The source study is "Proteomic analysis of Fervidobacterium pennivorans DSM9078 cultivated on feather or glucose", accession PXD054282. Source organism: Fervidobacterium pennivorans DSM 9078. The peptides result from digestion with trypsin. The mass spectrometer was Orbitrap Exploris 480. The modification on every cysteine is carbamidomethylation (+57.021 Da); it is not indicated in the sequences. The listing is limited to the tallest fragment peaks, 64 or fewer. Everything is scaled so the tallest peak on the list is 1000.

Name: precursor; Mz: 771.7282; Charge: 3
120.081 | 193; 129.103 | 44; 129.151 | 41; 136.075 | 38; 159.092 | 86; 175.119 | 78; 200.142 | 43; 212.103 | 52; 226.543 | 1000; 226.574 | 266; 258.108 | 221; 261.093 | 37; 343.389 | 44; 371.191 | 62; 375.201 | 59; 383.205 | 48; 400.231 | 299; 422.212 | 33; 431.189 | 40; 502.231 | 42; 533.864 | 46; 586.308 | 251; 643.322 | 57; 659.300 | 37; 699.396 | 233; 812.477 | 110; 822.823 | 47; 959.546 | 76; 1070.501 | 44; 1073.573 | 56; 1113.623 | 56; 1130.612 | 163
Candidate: AADLMELDPNIGNFLLWPQR
Reliability: 99%
PTMs: none; Formula: C105H161N27O30S; Calculated monoisotopic mass: 2312.1623 Da; Matched intensity: 53%; Protein: Glutamate dehydrogenase (Ferpe_1357, H9UD41); Residues: 26-45; Taxon: Fervidobacterium pennivorans; Observed mass: 2312.163 Da
Assigned peaks: 400.23 = y3 | 586.31 = y4 | 699.40 = y5 | 258.11 = b3 | 120.08 = imm. F | 1130.61 = y9 | 812.48 = y6 | 159.09 = imm. W | 175.12 = y1 | 959.55 = y7 | 371.19 = b4 | 375.20 = int NFL | 643.32 = int PNIGNF | 1073.57 = y8 | 212.10 = int PN | 383.21 = y3-NH3 | 502.23 = b5